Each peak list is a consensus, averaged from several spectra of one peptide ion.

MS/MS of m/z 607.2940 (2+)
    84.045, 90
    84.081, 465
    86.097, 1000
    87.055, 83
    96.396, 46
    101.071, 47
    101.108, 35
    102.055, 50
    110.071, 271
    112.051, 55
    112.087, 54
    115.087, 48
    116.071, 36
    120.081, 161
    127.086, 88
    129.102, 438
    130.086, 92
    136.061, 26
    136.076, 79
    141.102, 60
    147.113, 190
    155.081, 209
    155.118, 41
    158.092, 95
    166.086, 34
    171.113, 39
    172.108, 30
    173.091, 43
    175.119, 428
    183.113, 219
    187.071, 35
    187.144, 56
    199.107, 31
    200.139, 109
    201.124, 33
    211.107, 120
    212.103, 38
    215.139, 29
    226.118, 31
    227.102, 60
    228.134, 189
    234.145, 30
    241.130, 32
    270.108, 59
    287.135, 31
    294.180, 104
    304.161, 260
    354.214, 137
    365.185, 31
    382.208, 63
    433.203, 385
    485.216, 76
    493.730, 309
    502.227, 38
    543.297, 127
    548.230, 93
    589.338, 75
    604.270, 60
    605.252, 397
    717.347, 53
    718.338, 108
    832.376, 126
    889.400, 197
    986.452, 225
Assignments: 175.119 y1 +R | 304.161 y2 +E | 433.203 y3 +E | 548.230 y4 +N[+0.9840] | 605.252 y5 +G | 718.338 y6 +I | 832.376 y7 +N | 889.400 y8 +G | 986.452 y9 +P | 493.730 y9++ | 228.134 b2 +IN | 382.208 b4 +PG | 158.092 y1-NH3 | 287.135 y2-NH3 | 485.216 y9-NH3++ | 211.107 b2-NH3 | 365.185 b4-NH3 | 200.139 a2 | 354.214 a4 | 127.086 internal-PG-CO | 155.081 internal-PG | 171.113 internal-IG | 212.103 internal-NP | 84.045 immonium E-H2O | 86.097 immonium L/I | 87.055 immonium N | 102.055 immonium E | 112.087 immonium R-NH3
Proposed peptide: INPGNIGN[+0.9840]EER - 0.99
PTMs: deamidation on N8
Share of listed intensity explained: 61%
Bonds covered: 9 of 10
From protein: 4-hydroxy-3-methylbut-2-en-1-yl diphosphate synthase (flavodoxin) (ispG, P62620)
Position in protein: 107-117
Protein's organism: Escherichia coli
Order not shown by the fragments: I1-N2

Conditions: Sample organism: Escherichia coli. Peptides were fragmented with HCD.